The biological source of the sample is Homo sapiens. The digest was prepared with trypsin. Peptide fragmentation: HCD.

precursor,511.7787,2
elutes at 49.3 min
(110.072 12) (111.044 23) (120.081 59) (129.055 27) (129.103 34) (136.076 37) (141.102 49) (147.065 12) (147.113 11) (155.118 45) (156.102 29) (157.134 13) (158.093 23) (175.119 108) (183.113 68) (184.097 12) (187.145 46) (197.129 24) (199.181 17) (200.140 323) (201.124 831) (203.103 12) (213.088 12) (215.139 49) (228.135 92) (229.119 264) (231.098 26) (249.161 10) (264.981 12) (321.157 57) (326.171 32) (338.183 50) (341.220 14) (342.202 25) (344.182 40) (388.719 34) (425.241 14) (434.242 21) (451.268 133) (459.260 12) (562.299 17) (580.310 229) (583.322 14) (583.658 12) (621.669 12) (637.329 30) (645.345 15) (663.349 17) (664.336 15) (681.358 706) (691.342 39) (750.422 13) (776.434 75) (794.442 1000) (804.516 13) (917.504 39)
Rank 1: N(deam)ILTEIYR
How sure: confident, 99%
PTMs: deamidation on N1; Molecular formula: C46H75N11O15; Monoisotopic mass: 1021.5444 Da; Precursor mass error: -1.5 ppm; Explained intensity: 79%; Species: Homo sapiens; Observed mass: 1021.543 Da; Order taken from the database: N1-I2
Matched peaks: 136.08 -> imm. Y; 158.09 -> y1-NH3; 175.12 -> y1; 187.15 -> int. LT-CO; 197.13 -> int. LT-H2O; 201.12 -> a2; 203.10 -> int. TE-CO; 213.09 -> int. TE-H2O; 215.14 -> int. LT; 229.12 -> b2; 231.10 -> int. TE; 321.16 -> y2-NH3; 326.17 -> int. LTE-H2O; 338.18 -> y2; 342.20 -> b3; 344.18 -> int. LTE; 388.72 -> y6-H2O^2; 425.24 -> b4-H2O; 434.24 -> y3-NH3; 451.27 -> y3; 562.30 -> y4-H2O; 580.31 -> y4; 663.35 -> y5-H2O; 664.34 -> y5-NH3; 681.36 -> y5; 776.43 -> y6-H2O; 794.44 -> y6